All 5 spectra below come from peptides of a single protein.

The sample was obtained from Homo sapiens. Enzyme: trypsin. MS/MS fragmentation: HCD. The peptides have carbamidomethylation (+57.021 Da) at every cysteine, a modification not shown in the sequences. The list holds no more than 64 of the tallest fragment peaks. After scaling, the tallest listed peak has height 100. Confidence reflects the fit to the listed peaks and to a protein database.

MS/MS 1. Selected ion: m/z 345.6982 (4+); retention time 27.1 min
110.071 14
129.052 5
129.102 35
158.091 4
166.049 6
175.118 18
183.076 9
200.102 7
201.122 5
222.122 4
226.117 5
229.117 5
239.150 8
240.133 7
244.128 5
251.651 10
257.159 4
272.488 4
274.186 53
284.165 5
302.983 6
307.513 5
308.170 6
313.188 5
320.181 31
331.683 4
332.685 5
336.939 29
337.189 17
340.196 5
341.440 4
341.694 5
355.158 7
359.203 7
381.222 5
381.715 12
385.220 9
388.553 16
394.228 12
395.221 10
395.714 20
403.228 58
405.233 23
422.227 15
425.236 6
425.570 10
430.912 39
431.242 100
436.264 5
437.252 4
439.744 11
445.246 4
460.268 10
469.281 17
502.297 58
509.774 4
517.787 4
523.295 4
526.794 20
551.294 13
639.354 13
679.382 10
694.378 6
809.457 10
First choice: AQKDKGLHVEVR, probability 99%
Annotated peaks: y1 = 175.118, y2 = 274.186, y3 = 403.228, y4 = 502.297, y4++ = 251.651, y5 = 639.354, y5++ = 320.181, y7 = 809.457, y7++ = 405.233, y8++ = 469.281, y8+++ = 313.188, y9++ = 526.794, y10+++ = 394.228, b2 = 200.102, b8++ = 439.744, y1-NH3 = 158.091, y2-NH3 = 257.159, y3-H2O = 385.220, y9-H2O++ = 517.787, b2-NH3 = 183.076, precursor-NH3++++ = 341.440, internal VE-CO = 201.122, internal VE = 229.117, internal KD = 244.128, internal GLH = 308.170, internal KGLH = 436.264, imm(H) = 110.071, precursor-NH3++++ M+1 = 341.694

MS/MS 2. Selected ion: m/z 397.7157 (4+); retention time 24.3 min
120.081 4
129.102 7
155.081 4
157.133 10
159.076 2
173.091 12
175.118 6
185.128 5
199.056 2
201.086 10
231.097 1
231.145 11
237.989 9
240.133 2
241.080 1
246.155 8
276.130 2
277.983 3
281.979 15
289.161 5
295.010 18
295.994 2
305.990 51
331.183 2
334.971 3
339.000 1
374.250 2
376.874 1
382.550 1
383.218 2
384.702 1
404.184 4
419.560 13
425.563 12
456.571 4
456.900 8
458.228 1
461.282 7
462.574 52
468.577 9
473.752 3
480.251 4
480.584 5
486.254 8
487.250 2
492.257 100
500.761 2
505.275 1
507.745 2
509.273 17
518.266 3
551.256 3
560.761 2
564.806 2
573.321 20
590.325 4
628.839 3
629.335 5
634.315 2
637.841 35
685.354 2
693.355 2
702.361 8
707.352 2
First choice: IAEEKAREAESKAR, probability 99%
Annotated peaks: y1 = 175.118, y2 = 246.155, y3 = 374.250, y4 = 461.282, y4++ = 231.145, y5 = 590.325, y6++ = 331.183, y8++ = 473.752, y9++ = 509.273, y10++ = 573.321, y10+++ = 382.550, y11++ = 637.841, y11+++ = 425.563, y12++ = 702.361, y12+++ = 468.577, y13+++ = 492.257, b2 = 185.128, y9-NH3++ = 500.761, y10-NH3++ = 564.806, y11-H2O++ = 628.839, y12-H2O++ = 693.355, a2 = 157.133, internal AE-CO = 173.091, internal AE = 201.086

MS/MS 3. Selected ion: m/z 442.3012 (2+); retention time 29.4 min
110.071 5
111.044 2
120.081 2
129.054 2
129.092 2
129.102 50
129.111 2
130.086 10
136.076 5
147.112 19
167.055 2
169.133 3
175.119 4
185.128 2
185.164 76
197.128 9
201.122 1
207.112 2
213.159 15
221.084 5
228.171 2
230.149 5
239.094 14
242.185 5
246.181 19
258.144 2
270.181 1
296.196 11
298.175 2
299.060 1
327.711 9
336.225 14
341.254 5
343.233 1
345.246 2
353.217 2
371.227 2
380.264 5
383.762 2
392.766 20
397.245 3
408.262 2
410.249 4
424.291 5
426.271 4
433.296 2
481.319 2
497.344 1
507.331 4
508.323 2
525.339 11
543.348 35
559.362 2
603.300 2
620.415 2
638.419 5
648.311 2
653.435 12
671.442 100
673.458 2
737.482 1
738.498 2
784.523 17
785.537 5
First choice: VIKTPVVK, probability 99%
Annotated peaks: y1 = 147.112, y2 = 246.181, y3 = 345.246, y5 = 543.348, y6 = 671.442, y6++ = 336.225, y7 = 784.523, y7++ = 392.766, b2 = 213.159, b3 = 341.254, b5++ = 270.181, b6 = 638.419, b7 = 737.482, y1-H2O = 129.102, y1-NH3 = 130.086, y2-H2O = 228.171, y5-H2O = 525.339, y6-H2O = 653.435, y6-NH3++ = 327.711, y7-H2O++ = 383.762, b4-H2O = 424.291, b6-H2O = 620.415, a2 = 185.164, precursor-H2O++ = 433.296, internal PV-CO = 169.133, internal PV = 197.128, internal KT = 230.149, internal IK = 242.185, internal PVV = 296.196, internal TPV = 298.175, internal IKT = 343.233, internal TPVV = 397.245, internal KTPV = 426.271

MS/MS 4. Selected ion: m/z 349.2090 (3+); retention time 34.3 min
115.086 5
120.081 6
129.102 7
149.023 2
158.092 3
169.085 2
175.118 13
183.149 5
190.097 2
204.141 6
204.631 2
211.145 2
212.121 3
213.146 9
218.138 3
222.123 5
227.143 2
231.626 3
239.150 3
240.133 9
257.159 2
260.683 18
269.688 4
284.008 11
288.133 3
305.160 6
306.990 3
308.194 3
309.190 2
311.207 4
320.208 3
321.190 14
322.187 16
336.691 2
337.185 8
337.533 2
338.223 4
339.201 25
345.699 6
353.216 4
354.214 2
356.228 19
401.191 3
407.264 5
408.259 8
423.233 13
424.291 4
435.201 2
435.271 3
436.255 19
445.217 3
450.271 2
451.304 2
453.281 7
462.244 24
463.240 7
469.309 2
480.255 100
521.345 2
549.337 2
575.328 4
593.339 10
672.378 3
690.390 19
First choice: QKVPLGTFR, probability 99%
Annotated peaks: y1 = 175.118, y2 = 322.187, y3 = 423.233, y3++ = 212.121, y4 = 480.255, y5 = 593.339, y6 = 690.390, y6++ = 345.699, b2 = 257.159, b3 = 356.228, b4 = 453.281, b4++ = 227.143, b8++ = 436.255, y1-NH3 = 158.092, y2-NH3 = 305.160, y4-H2O = 462.244, y4-H2O++ = 231.626, y5-H2O = 575.328, y6-H2O = 672.378, y6-H2O++ = 336.691, y6-NH3++ = 337.185, y8-H2O++ = 450.271, b2-H2O = 239.150, b2-NH3 = 240.133, b2-H2O++ = 120.081, b3-NH3 = 339.201, b4-H2O = 435.271, b4-H2O++ = 218.138, b5-NH3 = 549.337, internal PL-CO = 183.149, internal PL = 211.145

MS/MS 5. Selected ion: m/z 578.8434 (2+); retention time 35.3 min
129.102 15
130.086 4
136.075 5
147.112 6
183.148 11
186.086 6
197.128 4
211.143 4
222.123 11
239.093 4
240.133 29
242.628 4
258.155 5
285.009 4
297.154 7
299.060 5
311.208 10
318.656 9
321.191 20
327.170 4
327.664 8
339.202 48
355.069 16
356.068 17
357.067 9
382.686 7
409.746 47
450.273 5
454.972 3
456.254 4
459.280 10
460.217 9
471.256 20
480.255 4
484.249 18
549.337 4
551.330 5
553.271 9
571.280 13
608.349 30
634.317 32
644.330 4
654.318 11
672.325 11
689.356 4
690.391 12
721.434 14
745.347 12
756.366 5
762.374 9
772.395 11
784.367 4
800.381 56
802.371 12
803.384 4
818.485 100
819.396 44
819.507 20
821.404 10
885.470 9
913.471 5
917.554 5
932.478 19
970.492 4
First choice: [Gln->pyro-Glu]-QKVPLGTFRK, probability 99%
Annotated peaks: y1 = 147.112, y4 = 551.330, y5 = 608.349, y6 = 721.434, y7 = 818.485, y7++ = 409.746, y8 = 917.554, y8++ = 459.280, b2 = 240.133, b3 = 339.202, b5 = 549.337, y1-H2O = 129.102, y1-NH3 = 130.086, y8-H2O++ = 450.273, b2-H2O = 222.123, b3-H2O = 321.191, a3 = 311.208, internal PL-CO = 183.148, internal VP = 197.128, internal PL = 211.143

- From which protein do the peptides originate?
  ATPase MORC2 (MORC2, Q9Y6X9).

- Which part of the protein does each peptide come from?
  IAEEKAREAESKAR (301-314), QKVPLGTFR (543-551), QKVPLGTFRK (543-552), VIKTPVVK (714-721), AQKDKGLHVEVR (791-802).

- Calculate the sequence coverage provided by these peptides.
  covered=44; length=1032 residues; coverage=4%